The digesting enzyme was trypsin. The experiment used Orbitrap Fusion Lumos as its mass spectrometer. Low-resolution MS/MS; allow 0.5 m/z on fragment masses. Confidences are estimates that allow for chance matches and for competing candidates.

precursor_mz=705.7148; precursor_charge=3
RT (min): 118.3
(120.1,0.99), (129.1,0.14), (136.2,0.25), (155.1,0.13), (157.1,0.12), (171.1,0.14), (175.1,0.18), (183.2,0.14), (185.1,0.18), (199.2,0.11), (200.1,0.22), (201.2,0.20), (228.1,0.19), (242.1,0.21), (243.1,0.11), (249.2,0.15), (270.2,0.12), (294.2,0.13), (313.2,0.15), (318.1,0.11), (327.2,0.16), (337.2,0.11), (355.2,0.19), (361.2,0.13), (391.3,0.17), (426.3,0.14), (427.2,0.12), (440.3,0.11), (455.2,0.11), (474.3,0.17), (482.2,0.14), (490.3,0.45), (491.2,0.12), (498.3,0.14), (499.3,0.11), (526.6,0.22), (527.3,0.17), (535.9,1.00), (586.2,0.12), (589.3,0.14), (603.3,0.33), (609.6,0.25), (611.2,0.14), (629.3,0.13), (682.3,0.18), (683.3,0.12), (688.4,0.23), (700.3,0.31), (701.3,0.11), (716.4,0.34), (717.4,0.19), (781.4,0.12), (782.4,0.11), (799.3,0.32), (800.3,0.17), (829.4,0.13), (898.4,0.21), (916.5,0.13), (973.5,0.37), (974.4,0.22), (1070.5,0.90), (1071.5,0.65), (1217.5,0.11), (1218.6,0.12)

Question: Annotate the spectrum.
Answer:
imm(F): 120.1
y1: 175.1
y2: 361.2
y3: 474.3
b6-H2O: 498.3
y9++: 535.9
y4-NH3: 586.2
y4: 603.3
y10++: 609.6
b7-H2O: 611.2
b7: 629.3
b8-H2O: 682.3
b8 or b15++: 700.3
y5: 716.4
y5 M+1: 717.4
b9-H2O: 781.4
b9: 799.3
b9 M+1: 800.3
y6: 829.4
b10: 898.4
y7: 916.5
y8: 973.5
y8 M+1: 974.4
y9: 1070.5
y9 M+1: 1071.5

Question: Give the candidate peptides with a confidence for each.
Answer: SGQGDALAVVFPGSLLELWR, probability 99%